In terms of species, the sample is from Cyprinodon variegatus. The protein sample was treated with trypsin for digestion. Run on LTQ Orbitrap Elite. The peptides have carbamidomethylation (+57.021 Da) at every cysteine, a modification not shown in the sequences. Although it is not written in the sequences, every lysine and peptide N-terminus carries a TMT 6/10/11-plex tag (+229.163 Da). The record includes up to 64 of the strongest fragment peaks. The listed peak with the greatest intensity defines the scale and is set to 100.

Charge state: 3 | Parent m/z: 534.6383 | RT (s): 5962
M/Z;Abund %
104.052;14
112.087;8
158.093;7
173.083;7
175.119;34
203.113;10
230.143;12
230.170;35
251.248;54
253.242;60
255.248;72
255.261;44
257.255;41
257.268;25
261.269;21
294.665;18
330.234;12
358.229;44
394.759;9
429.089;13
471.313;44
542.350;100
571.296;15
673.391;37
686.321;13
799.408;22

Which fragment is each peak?
175.119 (y1); 230.143 (y3 2+); 294.665 (y4 2+); 358.229 (b1); 471.313 (b2); 542.350 (b3); 673.391 (b4); 158.093 (y1-NH3); 571.296 (y4-NH3); 686.321 (y5-NH3); 799.408 (y6-NH3); 330.234 (a1); 104.052 (immonium M); 112.087 (immonium R-NH3); 230.170 (tag ion)

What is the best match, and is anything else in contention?
QLAMILDEQRR [0.99]

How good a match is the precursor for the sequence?
The calculated value is m/z 534.6380, and the resulting error is +0.5 ppm.

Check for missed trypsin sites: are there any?
The missed-cleavage count is 1, with no cut after R10.

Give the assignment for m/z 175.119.
You are looking at y1 at m/z 175.119, which corresponds to the last residue (R), charge 1+.